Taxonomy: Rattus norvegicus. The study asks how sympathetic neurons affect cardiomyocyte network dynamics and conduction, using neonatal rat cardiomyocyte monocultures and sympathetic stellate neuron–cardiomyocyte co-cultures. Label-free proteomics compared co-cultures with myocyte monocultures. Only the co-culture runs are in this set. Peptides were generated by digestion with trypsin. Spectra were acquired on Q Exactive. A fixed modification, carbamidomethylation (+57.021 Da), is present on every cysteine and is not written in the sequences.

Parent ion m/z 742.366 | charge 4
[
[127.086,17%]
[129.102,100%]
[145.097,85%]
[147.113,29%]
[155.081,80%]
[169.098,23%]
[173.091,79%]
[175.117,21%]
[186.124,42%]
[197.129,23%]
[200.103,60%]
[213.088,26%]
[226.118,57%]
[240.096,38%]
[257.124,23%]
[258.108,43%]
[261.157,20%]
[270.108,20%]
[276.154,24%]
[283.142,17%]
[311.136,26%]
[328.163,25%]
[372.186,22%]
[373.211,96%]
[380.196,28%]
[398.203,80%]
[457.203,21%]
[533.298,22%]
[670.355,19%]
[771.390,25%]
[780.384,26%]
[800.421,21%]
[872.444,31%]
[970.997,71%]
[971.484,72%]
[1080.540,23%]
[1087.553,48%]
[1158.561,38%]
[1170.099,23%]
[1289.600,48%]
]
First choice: ATAQQEPDGKPASSPVIMASQTTHKEEK
P(correct): 90%
Monoisotopic mass: 2965.4451 Da | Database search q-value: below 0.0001 | Organism: Rattus norvegicus | Observed mass: 2965.435 Da
Assignments: y(1) = 147.113; y(2) = 276.154; y(4) = 533.298; y(5) = 670.355; y(6) = 771.390; y(7) = 872.444; y(9) = 1087.553; y(10) = 1158.561; y(11) = 1289.600; y(18)^2+ = 970.997; b(2) = 173.091; b(4) = 372.186; y(1)-H2O = 129.102; b(2)-H2O = 155.081; b(3)-H2O = 226.118; a(2) = 145.097; int PA = 169.098; int GK = 186.124; int PV = 197.129; int AQ = 200.103; int PD = 213.088; int QE-H2O = 240.096; int QQ = 257.124; int QE = 258.108; int PDG = 270.108; int PDGK = 398.203; int AQQE = 457.203